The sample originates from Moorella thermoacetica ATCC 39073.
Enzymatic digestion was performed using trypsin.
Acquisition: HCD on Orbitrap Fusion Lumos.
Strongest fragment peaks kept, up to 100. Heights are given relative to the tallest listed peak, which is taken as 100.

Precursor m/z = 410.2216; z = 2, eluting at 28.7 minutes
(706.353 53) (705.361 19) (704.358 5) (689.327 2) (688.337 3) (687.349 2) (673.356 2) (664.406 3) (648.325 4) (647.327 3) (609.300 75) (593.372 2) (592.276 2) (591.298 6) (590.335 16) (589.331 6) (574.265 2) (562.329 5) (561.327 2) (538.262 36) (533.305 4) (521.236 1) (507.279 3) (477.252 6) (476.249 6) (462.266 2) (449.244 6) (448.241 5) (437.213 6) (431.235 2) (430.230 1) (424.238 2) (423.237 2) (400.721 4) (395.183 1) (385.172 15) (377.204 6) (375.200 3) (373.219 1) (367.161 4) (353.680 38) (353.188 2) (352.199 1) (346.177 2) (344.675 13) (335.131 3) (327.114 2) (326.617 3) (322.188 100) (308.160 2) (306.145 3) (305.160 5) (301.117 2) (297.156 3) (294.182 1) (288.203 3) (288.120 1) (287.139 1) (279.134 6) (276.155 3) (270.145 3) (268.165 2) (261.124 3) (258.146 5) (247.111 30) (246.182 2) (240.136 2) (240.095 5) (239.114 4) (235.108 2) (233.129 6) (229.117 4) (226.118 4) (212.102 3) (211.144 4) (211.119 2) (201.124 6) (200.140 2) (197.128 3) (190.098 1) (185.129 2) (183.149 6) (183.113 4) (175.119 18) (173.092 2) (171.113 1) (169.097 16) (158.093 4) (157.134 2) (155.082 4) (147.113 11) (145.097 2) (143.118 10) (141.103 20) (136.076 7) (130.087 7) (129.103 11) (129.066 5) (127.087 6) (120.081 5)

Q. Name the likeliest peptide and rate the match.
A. IPATDFR - 99%

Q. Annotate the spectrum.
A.
| m/z | ion |
|---|---|
| 120.081 | imm F |
| 141.103 | int. PA-CO |
| 145.097 | int. AT-CO |
| 155.082 | int. AT-H2O |
| 158.093 | y1-NH3 |
| 169.097 | int. PA |
| 173.092 | int. AT |
| 175.119 | y1 |
| 183.149 | a2 |
| 211.144 | b2 |
| 261.124 | y4-NH3^2 |
| 270.145 | int. PAT |
| 288.120 | int. ATD |
| 305.160 | y2-NH3 |
| 322.188 | y2 |
| 344.675 | y6-H2O^2 |
| 353.680 | y6^2 |
| 385.172 | int. PATD |
| 437.213 | y3 |
| 521.236 | y4-NH3 |
| 538.262 | y4 |
| 592.276 | y5-NH3 |
| 609.300 | y5 |
| 688.337 | y6-H2O |
| 689.327 | y6-NH3 |
| 706.353 | y6 |

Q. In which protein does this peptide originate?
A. BREX system P-loop protein BrxC (Moth_2242, Q2RGB0), residues 850 to 856; the same sequence is also encoded elsewhere (other genes: 1).